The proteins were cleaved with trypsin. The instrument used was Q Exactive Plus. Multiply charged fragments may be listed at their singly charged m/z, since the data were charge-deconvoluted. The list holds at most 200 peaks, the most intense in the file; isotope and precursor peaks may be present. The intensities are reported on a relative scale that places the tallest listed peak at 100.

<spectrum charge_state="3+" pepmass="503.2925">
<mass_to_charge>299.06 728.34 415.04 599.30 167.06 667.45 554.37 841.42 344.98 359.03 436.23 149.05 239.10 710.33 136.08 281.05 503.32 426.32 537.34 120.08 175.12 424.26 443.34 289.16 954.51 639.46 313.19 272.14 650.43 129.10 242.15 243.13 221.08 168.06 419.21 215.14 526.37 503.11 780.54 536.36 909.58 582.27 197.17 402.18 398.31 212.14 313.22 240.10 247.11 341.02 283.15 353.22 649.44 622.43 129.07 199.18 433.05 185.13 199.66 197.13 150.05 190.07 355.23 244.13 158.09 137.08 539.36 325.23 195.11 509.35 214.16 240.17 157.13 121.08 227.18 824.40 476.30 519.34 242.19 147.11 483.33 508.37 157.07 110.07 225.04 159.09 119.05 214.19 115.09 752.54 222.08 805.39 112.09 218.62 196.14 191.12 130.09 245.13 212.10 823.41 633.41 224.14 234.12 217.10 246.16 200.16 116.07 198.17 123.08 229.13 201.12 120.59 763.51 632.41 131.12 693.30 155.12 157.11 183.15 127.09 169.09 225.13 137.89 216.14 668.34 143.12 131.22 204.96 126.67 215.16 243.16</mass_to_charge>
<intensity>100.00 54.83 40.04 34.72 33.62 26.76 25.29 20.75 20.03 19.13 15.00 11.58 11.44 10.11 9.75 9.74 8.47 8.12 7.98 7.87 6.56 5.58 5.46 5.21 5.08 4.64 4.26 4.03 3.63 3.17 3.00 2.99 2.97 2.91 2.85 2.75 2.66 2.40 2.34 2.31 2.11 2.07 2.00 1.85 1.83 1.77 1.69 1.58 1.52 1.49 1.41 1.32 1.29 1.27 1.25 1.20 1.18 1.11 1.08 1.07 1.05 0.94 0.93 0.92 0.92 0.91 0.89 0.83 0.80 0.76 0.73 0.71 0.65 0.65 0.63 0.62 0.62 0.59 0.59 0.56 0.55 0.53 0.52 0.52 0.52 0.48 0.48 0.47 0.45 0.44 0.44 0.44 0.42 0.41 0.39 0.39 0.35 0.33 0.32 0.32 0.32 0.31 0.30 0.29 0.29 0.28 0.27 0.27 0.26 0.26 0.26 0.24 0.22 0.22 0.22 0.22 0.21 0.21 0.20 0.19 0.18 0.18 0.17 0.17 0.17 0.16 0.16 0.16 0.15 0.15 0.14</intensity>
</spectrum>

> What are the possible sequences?
1) KLAIQILEYFNR, probability 99%

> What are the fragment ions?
{"175.12": "y1", "289.16": "y2", "436.23": "y3", "218.62": "y3^2+", "599.30": "y4", "728.34": "y5", "841.42": "y6", "954.51": "y7", "242.19": "b2", "313.22": "b3", "554.37": "b5", "667.45": "b6", "780.54": "b7", "909.58": "b8", "157.11": "y1-H2O", "158.09": "y1-NH3", "272.14": "y2-NH3", "419.21": "y3-NH3", "582.27": "y4-NH3", "710.33": "y5-H2O", "823.41": "y6-H2O", "824.40": "y6-NH3", "536.36": "b5-H2O", "537.34": "b5-NH3", "649.44": "b6-H2O", "650.43": "b6-NH3", "325.23": "b6-H2O^2+", "763.51": "b7-NH3", "214.19": "a2", "526.37": "a5", "639.46": "a6", "752.54": "a7", "157.13": "internal LA-CO", "185.13": "internal LA", "199.18": "internal IL-CO", "214.16": "internal IQ-CO", "215.14": "internal LE-CO", "225.13": "internal LE-H2O", "227.18": "internal IL", "242.15": "internal IQ", "243.13": "internal LE", "313.19": "internal AIQ", "355.23": "internal IQI", "112.09": "imm(R-NH3)", "120.08": "imm(F)", "136.08": "imm(Y)", "121.08": "imm(F) M+1", "137.08": "imm(Y) M+1", "215.16": "internal IQ-CO M+1", "216.14": "internal LE-CO M+1", "243.16": "internal IQ M+1"}